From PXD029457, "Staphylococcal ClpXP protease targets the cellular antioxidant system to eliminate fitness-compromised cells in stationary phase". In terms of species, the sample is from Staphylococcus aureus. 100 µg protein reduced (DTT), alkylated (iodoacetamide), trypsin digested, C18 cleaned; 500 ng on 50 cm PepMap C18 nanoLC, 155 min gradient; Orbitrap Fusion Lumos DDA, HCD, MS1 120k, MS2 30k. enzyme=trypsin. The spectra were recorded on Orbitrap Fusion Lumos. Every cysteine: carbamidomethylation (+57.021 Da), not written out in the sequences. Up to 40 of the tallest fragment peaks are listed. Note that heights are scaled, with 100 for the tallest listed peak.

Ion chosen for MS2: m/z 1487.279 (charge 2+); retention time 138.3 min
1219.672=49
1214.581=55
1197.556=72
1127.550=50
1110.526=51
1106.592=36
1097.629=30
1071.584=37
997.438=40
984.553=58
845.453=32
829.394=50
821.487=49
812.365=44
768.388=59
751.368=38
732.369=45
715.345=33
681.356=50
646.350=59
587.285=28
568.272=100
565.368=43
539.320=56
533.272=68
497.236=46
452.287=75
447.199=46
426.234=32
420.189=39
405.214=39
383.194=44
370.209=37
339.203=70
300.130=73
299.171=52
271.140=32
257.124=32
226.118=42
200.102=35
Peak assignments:
ion	m/z
b3	300.13
b4	447.20
b11	1127.55
b12	1214.58
b8-NH3	812.37
b10-NH3	997.44
b11-NH3	1110.53
b12-NH3	1197.56
internal-AAG	200.10
internal-GAQ	257.12
internal-GVN	271.14
internal-NAL	299.17
internal-PQI	339.20
internal-IGAQ	370.21
internal-PEGV	383.19
internal-QYI	405.21
internal-GAQY	420.19
internal-LSPQ	426.23
internal-PQII	452.29
internal-PEGVN	497.24
internal-QYIQ	533.27
internal-PQIII	565.37
internal-PEGVNA	568.27
Proposed peptide: GNQFPEGVNALSPQIIIGAQYIQAAGVAF (low)